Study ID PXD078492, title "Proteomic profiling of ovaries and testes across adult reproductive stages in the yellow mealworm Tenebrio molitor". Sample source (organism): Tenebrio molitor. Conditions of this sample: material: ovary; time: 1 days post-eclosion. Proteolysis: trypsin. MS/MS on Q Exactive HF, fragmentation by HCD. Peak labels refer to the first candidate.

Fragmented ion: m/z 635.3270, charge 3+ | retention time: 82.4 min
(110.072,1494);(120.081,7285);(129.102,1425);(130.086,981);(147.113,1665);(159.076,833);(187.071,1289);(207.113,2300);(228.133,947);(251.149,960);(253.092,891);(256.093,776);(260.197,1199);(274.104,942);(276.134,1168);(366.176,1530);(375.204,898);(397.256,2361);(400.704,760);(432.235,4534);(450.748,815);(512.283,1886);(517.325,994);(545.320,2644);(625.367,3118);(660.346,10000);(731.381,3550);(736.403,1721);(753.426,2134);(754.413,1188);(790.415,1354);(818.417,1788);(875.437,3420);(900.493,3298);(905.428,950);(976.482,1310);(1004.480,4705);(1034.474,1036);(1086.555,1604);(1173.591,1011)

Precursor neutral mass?
1902.959 Da, calculated as (m/z − 1.00728) × 3.

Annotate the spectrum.
- 147.113: y1
- 260.197: y2
- 397.256: y3
- 512.283: y4
- 625.367: y5
- 753.426: y6
- 900.493: y7
- 450.748: y7++
- 1086.555: y9
- 1173.591: y10
- 432.235: b4
- 545.320: b5
- 660.346: b6
- 731.381: b7
- 818.417: b8
- 875.437: b9
- 1004.480: b10
- 129.102: y1-H2O
- 130.086: y1-NH3
- 736.403: y6-NH3
- 400.704: b8-H2O++
- 517.325: a5
- 790.415: a8
- 976.482: a10
- 159.076: internal AS
- 187.071: internal DA
- 251.149: internal HI
- 253.092: internal DH
- 256.093: internal DAS-H2O
- 274.104: internal DAS
- 276.134: internal FQ
- 366.176: internal LDH
- 110.072: imm. H
- 120.081: imm. F

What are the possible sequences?
RAGFIDASGEFQLDHIK
Probability correct: 99%
Alternatives: none

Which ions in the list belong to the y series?
y1, y2, y3, y4, y5, y6, y7, y9 and y10.

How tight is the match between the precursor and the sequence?
The theoretical m/z is 635.3269, which gives an error of +0.2 ppm.

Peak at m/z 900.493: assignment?
The peak at m/z 900.493 comes from y7, that is, the last 7 residues (FQLDHIK), charge 1+.